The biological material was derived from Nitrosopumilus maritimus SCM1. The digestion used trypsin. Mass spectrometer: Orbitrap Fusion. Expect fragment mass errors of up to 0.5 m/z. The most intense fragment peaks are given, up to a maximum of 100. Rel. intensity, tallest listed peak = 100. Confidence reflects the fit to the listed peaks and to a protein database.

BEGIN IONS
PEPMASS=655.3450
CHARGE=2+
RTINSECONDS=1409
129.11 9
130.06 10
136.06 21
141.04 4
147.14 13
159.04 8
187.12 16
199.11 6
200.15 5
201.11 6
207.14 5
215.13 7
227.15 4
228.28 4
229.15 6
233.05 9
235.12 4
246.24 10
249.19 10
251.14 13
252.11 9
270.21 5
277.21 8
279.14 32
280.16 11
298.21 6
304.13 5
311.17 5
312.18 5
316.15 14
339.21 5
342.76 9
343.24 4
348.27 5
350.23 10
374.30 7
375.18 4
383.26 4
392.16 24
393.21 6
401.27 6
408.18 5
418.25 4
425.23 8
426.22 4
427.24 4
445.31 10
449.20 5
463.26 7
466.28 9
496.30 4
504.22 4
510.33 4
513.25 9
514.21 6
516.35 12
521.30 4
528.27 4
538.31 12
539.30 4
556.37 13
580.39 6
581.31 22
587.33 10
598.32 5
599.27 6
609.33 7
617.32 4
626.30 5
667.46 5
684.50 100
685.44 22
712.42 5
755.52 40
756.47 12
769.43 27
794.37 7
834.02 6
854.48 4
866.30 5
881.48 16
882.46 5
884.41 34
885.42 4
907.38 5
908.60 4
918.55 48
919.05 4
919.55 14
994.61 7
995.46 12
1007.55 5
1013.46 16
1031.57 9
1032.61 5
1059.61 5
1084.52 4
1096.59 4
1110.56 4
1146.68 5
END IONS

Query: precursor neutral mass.
(m/z − 1.00728) × 2 = 1308.675 Da.

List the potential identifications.
YDIYAPAAANIK [99%]

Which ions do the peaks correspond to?
129.11 is y1-H2O, 130.06 is y1-NH3, 147.14 is y1, 251.14 is a2, 279.14 is b2, 342.76 is y7 2+, 392.16 is b3, 393.21 is b3 13C, 445.31 is y4, 516.35 is y5, 587.33 is y6, 598.32 is a5, 626.30 is b5, 667.46 is y7-NH3, 684.50 is y7, 685.44 is y7 13C, 755.52 is y8, 756.47 is y8 13C, 794.37 is b7, 918.55 is y9, 1031.57 is y10

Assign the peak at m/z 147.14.
For m/z 147.14, the assignment is y1: the last residue (K), charge 1+.

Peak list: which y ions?
y1, y4, y5, y6, y7, y8, y9 and y10.

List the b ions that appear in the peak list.
b2, b3, b5 and b7.